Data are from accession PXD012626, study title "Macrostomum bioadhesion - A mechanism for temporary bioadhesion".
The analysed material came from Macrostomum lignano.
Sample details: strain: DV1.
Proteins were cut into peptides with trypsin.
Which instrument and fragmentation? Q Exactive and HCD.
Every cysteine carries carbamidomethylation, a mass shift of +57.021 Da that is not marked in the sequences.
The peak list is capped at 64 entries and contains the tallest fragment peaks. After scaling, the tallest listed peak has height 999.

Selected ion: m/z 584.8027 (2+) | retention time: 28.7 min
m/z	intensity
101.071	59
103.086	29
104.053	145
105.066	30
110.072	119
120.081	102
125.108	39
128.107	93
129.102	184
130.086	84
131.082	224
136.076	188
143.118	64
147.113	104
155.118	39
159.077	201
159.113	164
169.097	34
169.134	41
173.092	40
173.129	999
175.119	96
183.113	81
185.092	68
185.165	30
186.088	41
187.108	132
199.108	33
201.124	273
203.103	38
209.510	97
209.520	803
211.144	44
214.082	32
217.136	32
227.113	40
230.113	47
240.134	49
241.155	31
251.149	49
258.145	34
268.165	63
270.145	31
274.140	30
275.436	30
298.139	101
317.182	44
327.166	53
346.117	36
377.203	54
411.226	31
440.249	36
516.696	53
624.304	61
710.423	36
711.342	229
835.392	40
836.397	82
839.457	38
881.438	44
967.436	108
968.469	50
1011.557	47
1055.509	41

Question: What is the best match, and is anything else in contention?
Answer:
1. LSSGISSTFNR - 0.99

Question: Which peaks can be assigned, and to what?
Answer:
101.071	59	unknown
103.086	29	unknown
104.053	145	unknown
105.066	30	unknown
110.072	119	unknown
120.081	102	imm F
125.108	39	unknown
128.107	93	unknown
129.102	184	unknown
130.086	84	unknown
131.082	224	unknown
136.076	188	unknown
143.118	64	unknown
147.113	104	unknown
155.118	39	unknown
159.077	201	unknown
159.113	164	unknown
169.097	34	unknown
169.134	41	unknown
173.092	40	unknown
173.129	999	a2
175.119	96	y1
183.113	81	b2-H2O
185.092	68	unknown
185.165	30	unknown
186.088	41	unknown
187.108	132	unknown
199.108	33	unknown
201.124	273	b2
203.103	38	unknown
209.510	97	unknown
209.520	803	unknown
211.144	44	unknown
214.082	32	unknown
217.136	32	unknown
227.113	40	unknown
230.113	47	unknown
240.134	49	internal-SGI-H2O
241.155	31	unknown
251.149	49	unknown
258.145	34	internal-SGI
268.165	63	unknown
270.145	31	b3-H2O
274.140	30	unknown
275.436	30	unknown
298.139	101	unknown
317.182	44	unknown
327.166	53	b4-H2O
346.117	36	unknown
377.203	54	unknown
411.226	31	unknown
440.249	36	b5-H2O
516.696	53	unknown
624.304	61	y5
710.423	36	unknown
711.342	229	y6
835.392	40	unknown
836.397	82	unknown
839.457	38	unknown
881.438	44	y8
967.436	108	unknown
968.469	50	y9
1011.557	47	unknown
1055.509	41	y10

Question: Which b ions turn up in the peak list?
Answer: b2.